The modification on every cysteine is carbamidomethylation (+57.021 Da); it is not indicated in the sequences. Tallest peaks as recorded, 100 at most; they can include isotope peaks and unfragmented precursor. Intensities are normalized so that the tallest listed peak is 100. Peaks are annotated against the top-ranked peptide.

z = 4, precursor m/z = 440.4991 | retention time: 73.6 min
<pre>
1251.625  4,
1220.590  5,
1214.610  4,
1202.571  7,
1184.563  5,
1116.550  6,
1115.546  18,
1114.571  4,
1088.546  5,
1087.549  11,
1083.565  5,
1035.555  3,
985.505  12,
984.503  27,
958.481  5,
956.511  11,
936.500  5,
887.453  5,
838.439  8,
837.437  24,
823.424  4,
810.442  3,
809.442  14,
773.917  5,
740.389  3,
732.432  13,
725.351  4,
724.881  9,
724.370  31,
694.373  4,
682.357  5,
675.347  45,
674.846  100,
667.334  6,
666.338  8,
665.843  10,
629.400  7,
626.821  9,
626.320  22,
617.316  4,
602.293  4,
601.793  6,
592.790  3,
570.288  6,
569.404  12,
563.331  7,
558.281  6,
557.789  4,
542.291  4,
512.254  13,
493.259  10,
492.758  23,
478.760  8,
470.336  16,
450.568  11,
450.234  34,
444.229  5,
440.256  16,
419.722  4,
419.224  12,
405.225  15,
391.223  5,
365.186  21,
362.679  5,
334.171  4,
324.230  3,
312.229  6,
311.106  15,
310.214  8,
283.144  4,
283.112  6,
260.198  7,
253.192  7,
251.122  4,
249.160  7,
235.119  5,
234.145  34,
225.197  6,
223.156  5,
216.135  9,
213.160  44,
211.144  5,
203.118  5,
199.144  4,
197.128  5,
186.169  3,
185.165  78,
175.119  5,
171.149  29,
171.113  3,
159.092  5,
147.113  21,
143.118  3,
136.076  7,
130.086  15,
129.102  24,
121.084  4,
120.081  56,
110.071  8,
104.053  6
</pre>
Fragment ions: 147.113 = y1 +K, 234.145 = y2 +S, 365.186 = y3 +M, 512.254 = y4 +F, 682.357 = y6 +GI, 958.481 = y8 +FE, 1114.571 = y9 +R, 557.789 = y9²⁺, 1251.625 = y10 +H, 626.320 = y10²⁺, 674.846 = y11²⁺ +P, 450.234 = y11³⁺, 773.917 = y13²⁺ +VV, 213.160 = b2 +VL, 312.229 = b3 +V, 129.102 = y1-H2O, 130.086 = y1-NH3, 216.135 = y2-H2O, 617.316 = y10-H2O²⁺, 665.843 = y11-H2O²⁺, 185.165 = a2, 143.118 = GI-CO internal, 171.113 = GI internal, 171.149 = VV-CO internal, 197.128 = VP internal, 199.144 = VV internal, 235.119 = PH internal, 391.223 = PHR internal, 667.334 = PHRFE internal, 104.053 = imm M, 110.071 = imm H, 120.081 = imm F, 121.084 = imm F 13C, 186.169 = a2 13C, 450.568 = y11³⁺ 13C, 626.821 = y10²⁺ 13C, 675.347 = y11²⁺ 13C
Top hit: VLVVPHRFEGIFMSK
ID confidence: very high
Calculated mass: 1757.9651 Da
Share of listed intensity explained: 56%
Bonds covered: 11 of 14
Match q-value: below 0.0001
Order taken from the database: V1-L2, F8-E9, G10-I11

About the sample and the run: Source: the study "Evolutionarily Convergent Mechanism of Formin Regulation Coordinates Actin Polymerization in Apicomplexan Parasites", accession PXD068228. Organism(s): Toxoplasma gondii ME49. Recorded for this sample: strain: ME49; extract: in-gel tryptic digest. The digest was prepared with trypsin. Instrument for these spectra: Orbitrap Eclipse.